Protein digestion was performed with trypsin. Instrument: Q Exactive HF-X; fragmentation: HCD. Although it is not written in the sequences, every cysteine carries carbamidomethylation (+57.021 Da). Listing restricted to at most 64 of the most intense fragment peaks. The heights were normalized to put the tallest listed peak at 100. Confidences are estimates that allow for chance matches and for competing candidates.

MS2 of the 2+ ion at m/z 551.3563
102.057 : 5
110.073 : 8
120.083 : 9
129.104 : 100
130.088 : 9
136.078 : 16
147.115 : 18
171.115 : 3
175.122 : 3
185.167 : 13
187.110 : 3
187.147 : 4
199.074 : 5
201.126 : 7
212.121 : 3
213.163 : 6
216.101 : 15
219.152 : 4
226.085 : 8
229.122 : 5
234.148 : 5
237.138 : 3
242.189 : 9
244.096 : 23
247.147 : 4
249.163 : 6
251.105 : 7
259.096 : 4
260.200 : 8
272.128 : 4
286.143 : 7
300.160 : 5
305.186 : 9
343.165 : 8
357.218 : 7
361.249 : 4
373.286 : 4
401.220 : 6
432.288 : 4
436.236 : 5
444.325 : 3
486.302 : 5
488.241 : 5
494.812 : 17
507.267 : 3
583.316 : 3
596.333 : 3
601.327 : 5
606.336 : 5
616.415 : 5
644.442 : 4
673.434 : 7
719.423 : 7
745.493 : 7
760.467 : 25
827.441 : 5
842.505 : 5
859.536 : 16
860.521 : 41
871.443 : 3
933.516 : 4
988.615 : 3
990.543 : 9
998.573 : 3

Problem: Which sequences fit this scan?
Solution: LKDTSLALLK
Assignment confidence: secure, 99%
Alternative assignments: n/a

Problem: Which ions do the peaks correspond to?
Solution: 129.104 is y1-18 | 130.088 is y1-17 | 147.115 is y1 | 242.189 is b2 | 260.200 is y2 | 357.218 is b3 | 373.286 is y3 | 444.325 is y4 | 486.302 is y9-17(2+) | 494.812 is y9(2+) | 644.442 is y6 | 745.493 is y7 | 842.505 is b8 | 860.521 is y8 | 988.615 is y9